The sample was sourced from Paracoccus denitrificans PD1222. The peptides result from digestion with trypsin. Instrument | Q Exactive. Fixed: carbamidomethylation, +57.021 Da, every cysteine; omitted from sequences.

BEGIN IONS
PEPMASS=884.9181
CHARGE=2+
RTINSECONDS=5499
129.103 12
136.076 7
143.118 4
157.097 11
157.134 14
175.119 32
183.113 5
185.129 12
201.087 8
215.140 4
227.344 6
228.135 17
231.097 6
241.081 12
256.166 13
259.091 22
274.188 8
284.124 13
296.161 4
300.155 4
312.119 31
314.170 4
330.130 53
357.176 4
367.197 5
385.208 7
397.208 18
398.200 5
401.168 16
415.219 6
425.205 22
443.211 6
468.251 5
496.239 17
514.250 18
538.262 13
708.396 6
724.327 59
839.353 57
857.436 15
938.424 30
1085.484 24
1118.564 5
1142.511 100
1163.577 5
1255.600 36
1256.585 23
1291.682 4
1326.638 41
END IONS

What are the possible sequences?
1. EEAIALGFVDGETFDR: good, 90%

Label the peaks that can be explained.
157.13 is internal-AI-CO, 175.12 is y1, 185.13 is internal-AI, 201.09 is internal-EA, 231.10 is a2, 241.08 is b2-H2O, 256.17 is internal-AIA, 259.09 is b2, 296.16 is internal-EAI-H2O, 312.12 is b3-H2O, 314.17 is internal-EAI, 330.13 is b3, 385.21 is internal-EAIA, 401.17 is internal-VDGE, 415.22 is a4, 425.21 is b4-H2O, 443.21 is b4, 496.24 is b5-H2O, 514.25 is b5, 538.26 is y4, 724.33 is y6, 839.35 is y7, 938.42 is y8, 1085.48 is y9, 1142.51 is y10, 1255.60 is y11, 1326.64 is y12

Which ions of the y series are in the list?
y1, y4, y6, y7, y8, y9, y10, y11 and y12.

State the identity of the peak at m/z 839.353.
Identity of m/z 839.353: y7 - the last 7 residues (DGETFDR), charge 1+.

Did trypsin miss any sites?
No site was missed.